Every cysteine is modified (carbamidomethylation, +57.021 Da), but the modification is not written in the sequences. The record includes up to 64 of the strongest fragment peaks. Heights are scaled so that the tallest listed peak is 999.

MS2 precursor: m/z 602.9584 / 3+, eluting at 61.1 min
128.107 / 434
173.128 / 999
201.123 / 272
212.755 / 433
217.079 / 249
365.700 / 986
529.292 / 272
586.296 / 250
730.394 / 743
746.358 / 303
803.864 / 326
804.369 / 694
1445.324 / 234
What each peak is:
| m/z | ion |
|---|---|
| 730.394 | y7 |
| 365.700 | y7 2+ |
| 529.292 | y10 2+ +VID |
| 746.358 | y14 2+ |
| 803.864 | y15 2+ +D |
| 201.123 | b2 +VT |
| 173.128 | a2 |
| 217.079 | internal-TD |
Proposed peptide: VTDGFDDVIDGSGRTPR (0.90)
Modified residues: none; Chemical formula: C75H119N23O29; Theoretical neutral mass: 1805.8544 Da; Mass error: -0.6 ppm; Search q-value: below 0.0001; Neutral mass: 1805.853 Da; Order not shown by the fragments: V1-T2, G4-D7, V8-D10, G11-R17

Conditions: Biological source: Microbacterium sp. Sample details: strain: Viu2A. Digestion: trypsin. The spectra were recorded on Q Exactive HF.